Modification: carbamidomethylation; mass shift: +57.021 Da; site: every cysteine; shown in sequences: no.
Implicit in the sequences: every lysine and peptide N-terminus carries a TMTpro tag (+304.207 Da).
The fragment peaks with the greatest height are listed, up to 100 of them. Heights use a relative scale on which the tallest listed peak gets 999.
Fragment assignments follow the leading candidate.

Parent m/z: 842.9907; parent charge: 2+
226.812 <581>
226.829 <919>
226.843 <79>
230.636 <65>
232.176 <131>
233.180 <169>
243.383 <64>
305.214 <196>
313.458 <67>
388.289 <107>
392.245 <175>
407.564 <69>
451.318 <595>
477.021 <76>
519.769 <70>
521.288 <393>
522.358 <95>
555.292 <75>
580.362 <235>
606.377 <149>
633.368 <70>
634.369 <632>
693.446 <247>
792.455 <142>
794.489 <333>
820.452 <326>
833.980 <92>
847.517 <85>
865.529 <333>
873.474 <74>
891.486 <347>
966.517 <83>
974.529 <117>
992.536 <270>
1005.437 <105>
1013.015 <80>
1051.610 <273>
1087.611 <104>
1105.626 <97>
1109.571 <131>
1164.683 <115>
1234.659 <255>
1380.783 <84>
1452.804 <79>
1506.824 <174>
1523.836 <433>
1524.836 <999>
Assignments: 305.214 is tag ion, 392.245 is b1, 451.318 is y1, 521.288 is b2, 580.362 is y2, 606.377 is a3, 634.369 is b3, 693.446 is y3, 792.455 is a4, 794.489 is y4, 820.452 is b4, 833.980 is precursor-H2O^2, 847.517 is y5-H2O, 865.529 is y5, 873.474 is b5-H2O, 891.486 is b5, 974.529 is b6-H2O, 992.536 is b6, 1051.610 is y6, 1087.611 is b7-H2O, 1105.626 is b7, 1164.683 is y7, 1234.659 is b8
Possible peptides:
* SELWATLEK (prob. 99%)
Mods: only the fixed ones
Formula: C65[13C]14H127N13[15N]4O22
Calculated monoisotopic mass: 1683.9693 Da
Cleavages seen: 8 of 8
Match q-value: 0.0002
Protein: Fido domain-containing protein (Bd2033, Q6MLH7)
Position in protein: 68-76
Organism: Bdellovibrio bacteriovorus
Neutral mass: 1683.967 Da
Order taken from the database: none

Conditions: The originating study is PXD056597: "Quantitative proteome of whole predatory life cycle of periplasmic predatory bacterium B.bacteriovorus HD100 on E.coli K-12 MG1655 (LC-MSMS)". Sample origin: Bdellovibrio bacteriovorus HD100. Recorded for this sample: strain: HD100 and K-12 MG1655; material: cell pellet; genotype: wild type; medium: Ca/HEPES buffer. Protein cleavage by trypsin. The data come from Orbitrap Fusion Lumos.